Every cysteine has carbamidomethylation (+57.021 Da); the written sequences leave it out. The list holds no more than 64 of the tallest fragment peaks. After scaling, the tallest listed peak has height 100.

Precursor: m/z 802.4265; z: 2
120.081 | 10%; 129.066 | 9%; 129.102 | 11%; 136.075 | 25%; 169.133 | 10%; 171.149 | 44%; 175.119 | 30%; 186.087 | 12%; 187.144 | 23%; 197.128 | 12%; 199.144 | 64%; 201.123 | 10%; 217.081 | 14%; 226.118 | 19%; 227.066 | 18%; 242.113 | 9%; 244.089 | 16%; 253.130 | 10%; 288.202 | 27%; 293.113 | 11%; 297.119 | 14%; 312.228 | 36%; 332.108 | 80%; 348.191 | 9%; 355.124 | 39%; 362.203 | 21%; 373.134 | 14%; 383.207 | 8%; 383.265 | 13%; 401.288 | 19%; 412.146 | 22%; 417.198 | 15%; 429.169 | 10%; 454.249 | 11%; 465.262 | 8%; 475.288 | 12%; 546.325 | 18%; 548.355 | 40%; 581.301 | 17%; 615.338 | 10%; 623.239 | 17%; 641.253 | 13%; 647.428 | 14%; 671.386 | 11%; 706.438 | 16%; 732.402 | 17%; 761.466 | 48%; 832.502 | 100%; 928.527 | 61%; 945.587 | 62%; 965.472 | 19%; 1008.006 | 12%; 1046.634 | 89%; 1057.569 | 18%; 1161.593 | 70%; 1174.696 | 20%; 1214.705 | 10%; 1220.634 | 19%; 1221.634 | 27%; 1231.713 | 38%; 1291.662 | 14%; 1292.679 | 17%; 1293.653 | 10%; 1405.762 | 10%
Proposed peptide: EDQGQTLANVFILR, 99%
Calculated monoisotopic mass: 1602.8366 Da
Stretches of unproven order: E1-Q3
What each peak is:
mz,ion
120.081,immonium F
175.119,y1+
186.087,int QG
217.081,a2+
227.066,b2-H2O+
288.202,y2+
355.124,b3-H2O+
373.134,b3+
401.288,y3+
412.146,b4-H2O+
548.355,y4+
641.253,b6-H2O+
647.428,y5+
671.386,y12-H2O++
761.466,y6+
832.502,y7+
945.587,y8+
1046.634,y9+
1174.696,y10+
1231.713,y11+

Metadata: Source organism: Homo sapiens. Fragmentation was carried out by HCD.